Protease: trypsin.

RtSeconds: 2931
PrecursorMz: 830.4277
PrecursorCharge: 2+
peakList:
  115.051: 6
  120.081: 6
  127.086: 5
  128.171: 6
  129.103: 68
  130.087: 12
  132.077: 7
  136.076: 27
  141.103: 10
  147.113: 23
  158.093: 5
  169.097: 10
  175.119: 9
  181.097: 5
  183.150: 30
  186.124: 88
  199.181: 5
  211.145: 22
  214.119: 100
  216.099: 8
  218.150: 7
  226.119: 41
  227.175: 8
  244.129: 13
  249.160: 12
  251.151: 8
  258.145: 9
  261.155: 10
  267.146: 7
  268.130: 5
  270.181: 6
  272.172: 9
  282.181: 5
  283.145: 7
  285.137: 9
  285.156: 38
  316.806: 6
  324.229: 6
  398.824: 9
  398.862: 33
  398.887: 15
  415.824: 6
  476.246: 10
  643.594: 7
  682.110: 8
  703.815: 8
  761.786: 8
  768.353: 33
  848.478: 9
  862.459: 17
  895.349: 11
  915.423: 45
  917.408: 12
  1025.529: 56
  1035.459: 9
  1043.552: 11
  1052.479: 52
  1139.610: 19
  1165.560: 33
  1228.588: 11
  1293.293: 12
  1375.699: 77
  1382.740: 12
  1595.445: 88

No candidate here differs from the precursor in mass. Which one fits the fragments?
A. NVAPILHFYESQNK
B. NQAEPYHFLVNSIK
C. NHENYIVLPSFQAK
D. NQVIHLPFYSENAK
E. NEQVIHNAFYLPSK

Option A: NVAPILHFYESQNK. Ion types: b and y; matched: 10 for A, 1 for B, 2 for C, 2 for D and 1 for E.

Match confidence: firm
What each peak is: 214.119 is b_2, 186.124 is a_2, 1375.699 is y_11, 129.103 is y_1-18, 1052.479 is y_8, 915.423 is y_7, 285.156 is b_3, 1165.560 is y_9, 768.353 is y_6, 183.150 is int(PI-28), 136.076 is immonium Y, 147.113 is y_1, 211.145 is int(PI), 244.129 is y_2-17, 130.087 is y_1-17, 476.246 is y_4, 141.103 is int(AP-28), 169.097 is int(AP), 261.155 is y_2, 1035.459 is y_8-17, 285.137 is int(HF), 216.099 is int(SQ), 251.151 is int(LH), 227.175 is int(IL), 267.146 is b_3-18, 120.081 is immonium F, 324.229 is int(PIL), 199.181 is int(IL-28), 268.130 is b_3-17, 282.181 is int(API)